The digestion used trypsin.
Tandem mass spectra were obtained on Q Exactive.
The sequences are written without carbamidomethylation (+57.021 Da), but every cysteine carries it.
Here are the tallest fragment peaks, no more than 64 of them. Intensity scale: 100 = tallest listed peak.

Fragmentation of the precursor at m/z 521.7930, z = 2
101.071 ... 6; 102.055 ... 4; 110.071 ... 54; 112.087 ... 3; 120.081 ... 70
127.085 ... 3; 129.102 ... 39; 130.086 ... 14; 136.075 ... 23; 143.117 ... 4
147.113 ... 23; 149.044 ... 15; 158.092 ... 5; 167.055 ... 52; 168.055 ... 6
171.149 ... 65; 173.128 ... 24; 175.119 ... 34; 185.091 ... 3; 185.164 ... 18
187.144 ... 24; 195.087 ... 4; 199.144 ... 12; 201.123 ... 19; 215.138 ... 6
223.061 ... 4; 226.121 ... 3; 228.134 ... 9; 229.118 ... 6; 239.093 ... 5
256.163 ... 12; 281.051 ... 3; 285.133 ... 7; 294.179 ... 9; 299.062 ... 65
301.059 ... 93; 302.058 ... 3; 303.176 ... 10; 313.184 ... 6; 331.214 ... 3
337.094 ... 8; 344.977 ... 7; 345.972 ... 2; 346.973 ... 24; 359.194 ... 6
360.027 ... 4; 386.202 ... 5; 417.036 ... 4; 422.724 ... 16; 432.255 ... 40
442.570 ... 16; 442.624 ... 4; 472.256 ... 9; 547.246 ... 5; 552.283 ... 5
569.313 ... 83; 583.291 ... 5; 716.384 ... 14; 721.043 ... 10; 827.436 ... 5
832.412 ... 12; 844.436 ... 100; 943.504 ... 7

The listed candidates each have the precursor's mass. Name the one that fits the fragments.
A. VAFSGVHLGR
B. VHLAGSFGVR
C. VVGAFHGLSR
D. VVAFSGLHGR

It's C: VVGAFHGLSR.

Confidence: 99%
Peak labels: 175.119 [y1], 432.255 [y4], 569.313 [y5], 716.384 [y6], 844.436 [y8], 422.724 [y8++], 943.504 [y9], 472.256 [y9++], 199.144 [b2], 256.163 [b3], 158.092 [y1-NH3], 552.283 [y5-NH3], 171.149 [a2], 173.128 [internal-LS-CO], 195.087 [internal-HG], 201.123 [internal-LS], 228.134 [internal-VGA], 285.133 [internal-FH], 110.071 [Imm-H], 112.087 [Imm-R-NH3], 120.081 [Imm-F]